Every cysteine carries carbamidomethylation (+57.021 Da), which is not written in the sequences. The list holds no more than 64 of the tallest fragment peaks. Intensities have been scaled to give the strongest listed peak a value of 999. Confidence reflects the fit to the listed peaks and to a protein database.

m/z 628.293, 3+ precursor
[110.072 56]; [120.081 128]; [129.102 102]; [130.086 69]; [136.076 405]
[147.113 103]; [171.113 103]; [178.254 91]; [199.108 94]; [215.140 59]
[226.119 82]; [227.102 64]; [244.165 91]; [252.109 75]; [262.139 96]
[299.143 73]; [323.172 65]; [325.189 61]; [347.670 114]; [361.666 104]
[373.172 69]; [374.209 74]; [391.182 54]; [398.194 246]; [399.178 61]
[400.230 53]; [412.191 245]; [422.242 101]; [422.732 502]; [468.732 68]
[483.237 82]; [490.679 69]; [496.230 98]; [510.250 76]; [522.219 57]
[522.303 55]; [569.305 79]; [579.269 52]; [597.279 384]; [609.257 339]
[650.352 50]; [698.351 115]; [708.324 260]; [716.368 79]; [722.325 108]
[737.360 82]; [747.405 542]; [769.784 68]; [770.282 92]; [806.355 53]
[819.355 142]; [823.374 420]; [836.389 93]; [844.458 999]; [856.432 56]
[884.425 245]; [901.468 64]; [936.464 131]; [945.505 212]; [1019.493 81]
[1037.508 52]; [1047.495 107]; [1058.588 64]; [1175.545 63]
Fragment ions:
147.113,y1+
262.139,y2+
391.182,y3+
522.219,y4+
609.257,y5+
708.324,y6+
836.389,y7+
737.360,b7+
884.425,b8+
1047.495,b9+
1175.545,b10+
129.102,y1-H2O+
130.086,y1-NH3+
373.172,y3-H2O+
819.355,y7-NH3+
579.269,b10-H2O++
856.432,a8+
1019.493,a9+
110.072,Imm-H
120.081,Imm-F
136.076,Imm-Y
Assignment: GNLTHVDFYQVSMEDK (firm, 98%)
Mods: none
Elemental formula: C82H123N21O28S
Monoisotopic mass: 1881.8567 Da
Explained intensity: 30%
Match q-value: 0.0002
Observed mass: 1881.857 Da
Order not shown by the fragments: G1-D7
Probably co-isolated: TPFHNPEITPPQVFEK [z=3] - b2+ 199.108, b4+ 483.237, b5+ 597.279, y5+ 650.352, y6+ 747.405, b7+ 823.374, y7+ 844.458, b8+ 936.464, y8+ 945.505, b9+ 1037.508, y9+ 1058.588

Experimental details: Species: Moorella thermoacetica ATCC 39073. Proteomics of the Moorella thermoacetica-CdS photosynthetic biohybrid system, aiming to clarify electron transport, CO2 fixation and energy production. Conditions of this sample: strain: ATCC 39073. Proteolysis: trypsin. Precursors were fragmented using HCD; instrument: Orbitrap Fusion Lumos.